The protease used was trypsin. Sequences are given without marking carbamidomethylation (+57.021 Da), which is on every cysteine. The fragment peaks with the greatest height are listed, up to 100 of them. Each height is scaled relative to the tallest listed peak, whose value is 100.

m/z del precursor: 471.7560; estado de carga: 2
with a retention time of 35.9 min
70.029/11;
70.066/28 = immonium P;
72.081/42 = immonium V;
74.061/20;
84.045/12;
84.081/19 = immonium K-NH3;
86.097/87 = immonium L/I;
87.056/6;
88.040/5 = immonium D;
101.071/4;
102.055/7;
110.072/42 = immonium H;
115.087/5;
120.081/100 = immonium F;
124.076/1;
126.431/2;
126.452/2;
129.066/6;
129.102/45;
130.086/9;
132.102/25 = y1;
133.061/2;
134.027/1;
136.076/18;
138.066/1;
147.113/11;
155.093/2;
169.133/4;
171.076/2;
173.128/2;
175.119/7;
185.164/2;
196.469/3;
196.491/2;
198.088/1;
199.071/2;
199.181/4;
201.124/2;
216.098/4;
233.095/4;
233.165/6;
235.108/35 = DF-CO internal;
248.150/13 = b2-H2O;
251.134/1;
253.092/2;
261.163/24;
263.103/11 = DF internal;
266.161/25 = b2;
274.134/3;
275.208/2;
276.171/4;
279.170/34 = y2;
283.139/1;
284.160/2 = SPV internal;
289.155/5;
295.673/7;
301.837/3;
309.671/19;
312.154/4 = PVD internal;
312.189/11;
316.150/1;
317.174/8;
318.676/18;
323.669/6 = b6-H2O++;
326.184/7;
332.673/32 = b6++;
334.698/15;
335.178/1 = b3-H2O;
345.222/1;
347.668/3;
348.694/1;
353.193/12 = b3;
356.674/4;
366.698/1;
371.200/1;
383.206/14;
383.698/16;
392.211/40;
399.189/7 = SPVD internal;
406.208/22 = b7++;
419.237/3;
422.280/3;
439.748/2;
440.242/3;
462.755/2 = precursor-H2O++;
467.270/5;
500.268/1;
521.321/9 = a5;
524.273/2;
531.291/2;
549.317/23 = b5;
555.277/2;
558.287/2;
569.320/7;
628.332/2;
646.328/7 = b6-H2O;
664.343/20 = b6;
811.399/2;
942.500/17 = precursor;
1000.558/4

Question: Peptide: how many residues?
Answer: 8 residues.

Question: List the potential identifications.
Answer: HKSPVDFL
How sure: highly likely

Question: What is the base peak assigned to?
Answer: The peak at m/z 120.081 is assigned to immonium F, which represents the immonium ion of phenylalanine.